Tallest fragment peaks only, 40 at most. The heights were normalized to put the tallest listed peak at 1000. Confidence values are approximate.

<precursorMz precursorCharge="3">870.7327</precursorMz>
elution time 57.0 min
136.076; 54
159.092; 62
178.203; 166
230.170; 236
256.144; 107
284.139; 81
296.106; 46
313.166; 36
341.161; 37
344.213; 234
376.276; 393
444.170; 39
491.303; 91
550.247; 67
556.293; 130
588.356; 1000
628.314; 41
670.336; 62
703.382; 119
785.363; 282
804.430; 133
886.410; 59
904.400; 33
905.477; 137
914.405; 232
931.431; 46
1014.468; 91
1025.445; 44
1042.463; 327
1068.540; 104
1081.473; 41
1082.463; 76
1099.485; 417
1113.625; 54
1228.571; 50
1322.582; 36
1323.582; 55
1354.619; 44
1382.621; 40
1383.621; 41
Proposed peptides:
1) [TMT6plex]-NPDNDEQGPWC[Carbamidomethyl]YTTDPDK[TMT6plex], high
Modified residues: a TMT 6/10/11-plex tag on the N-terminus, carbamidomethylation on C11 and a TMT 6/10/11-plex tag on K18
Calculated monoisotopic mass: 2609.1746 Da
Mass error: +0.6 ppm
Explained intensity: 89%
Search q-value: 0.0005
Protein match: Plasminogen (Plg, P20918)
Location: 154-171
Species: Mus musculus
Neutral mass: 2609.176 Da
Peak annotations:
136.076; 54 = imm. Y
159.092; 62 = imm. W
178.203; 166 = unknown
230.170; 236 = intact tag
256.144; 107 = int PW-CO
284.139; 81 = int PW
296.106; 46 = unknown
313.166; 36 = unknown
341.161; 37 = int GPW
344.213; 234 = b(1)
376.276; 393 = y(1)
444.170; 39 = int PWC[Carbamidomethyl]
491.303; 91 = y(2)
550.247; 67 = unknown
556.293; 130 = b(3)
588.356; 1000 = y(3)
628.314; 41 = unknown
670.336; 62 = b(4)
703.382; 119 = y(4)
785.363; 282 = b(5)
804.430; 133 = y(5)
886.410; 59 = a(6)
904.400; 33 = unknown
905.477; 137 = y(6)
914.405; 232 = b(6)
931.431; 46 = unknown
1014.468; 91 = a(7)
1025.445; 44 = b(7)-NH3
1042.463; 327 = b(7)
1068.540; 104 = y(7)
1081.473; 41 = b(8)-H2O
1082.463; 76 = b(8)-NH3
1099.485; 417 = b(8)
1113.625; 54 = unknown
1228.571; 50 = y(8)
1322.582; 36 = unknown
1323.582; 55 = unknown
1354.619; 44 = a(10)
1382.621; 40 = b(10)
1383.621; 41 = b(10) isotope

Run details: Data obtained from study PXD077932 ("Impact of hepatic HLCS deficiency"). Species: Mus musculus. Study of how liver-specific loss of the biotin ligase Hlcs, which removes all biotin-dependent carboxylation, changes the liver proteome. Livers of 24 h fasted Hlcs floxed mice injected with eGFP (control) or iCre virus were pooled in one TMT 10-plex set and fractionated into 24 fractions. Recorded for this sample: run type: fraction series; material: liver; genotype: Hlcs floxed; time: 24 h fasted; tmt mix: eGFP-injected control and iCre-injected Hlcs liver knockout; fraction: 22. Proteolysis: trypsin. Instrument: Orbitrap Fusion Lumos (fragmentation by HCD).